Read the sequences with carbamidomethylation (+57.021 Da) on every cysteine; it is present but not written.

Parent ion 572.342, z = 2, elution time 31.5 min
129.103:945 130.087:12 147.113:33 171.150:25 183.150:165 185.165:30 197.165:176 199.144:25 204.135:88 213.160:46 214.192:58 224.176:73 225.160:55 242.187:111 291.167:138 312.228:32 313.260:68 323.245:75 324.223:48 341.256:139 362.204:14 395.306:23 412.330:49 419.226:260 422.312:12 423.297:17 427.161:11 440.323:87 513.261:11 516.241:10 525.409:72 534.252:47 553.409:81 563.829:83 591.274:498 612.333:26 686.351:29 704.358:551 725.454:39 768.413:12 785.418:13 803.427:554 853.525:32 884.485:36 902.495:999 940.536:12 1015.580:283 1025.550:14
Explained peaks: 147.113 [y1]; 204.135 [y2]; 291.167 [y3]; 362.204 [y4]; 419.226 [y5]; 534.252 [y6]; 591.274 [y7]; 704.358 [y8]; 803.427 [y9]; 902.495 [y10]; 1015.580 [y11]; 242.187 [b2]; 341.256 [b3]; 440.323 [b4]; 553.409 [b5]; 725.454 [b7]; 129.103 [y1-H2O]; 130.087 [y1-NH3]; 516.241 [y6-H2O]; 686.351 [y8-H2O]; 785.418 [y9-H2O]; 884.485 [y10-H2O]; 224.176 [b2-H2O]; 225.160 [b2-NH3]; 323.245 [b3-H2O]; 422.312 [b4-H2O]; 423.297 [b4-NH3]; 214.192 [a2]; 313.260 [a3]; 412.330 [a4]; 525.409 [a5]; 563.829 [prec-NH3^2]; 171.150 [internal VV-CO]; 185.165 [internal IV-CO]; 199.144 [internal VV]; 213.160 [internal IV]; 312.228 [internal IVV]
Top hit: KIVVLGDGASGK (0.99)
PTMs: none; Molecular formula: C50H90N14O16; Monoisotopic mass: 1142.6659 Da; Share of listed intensity explained: 91%; Cleavages seen: 11 of 11; From protein: Ras-related protein Rab-28 (RAB28, P51157)

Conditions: The sample comes from Homo sapiens. Fragmentation | HCD.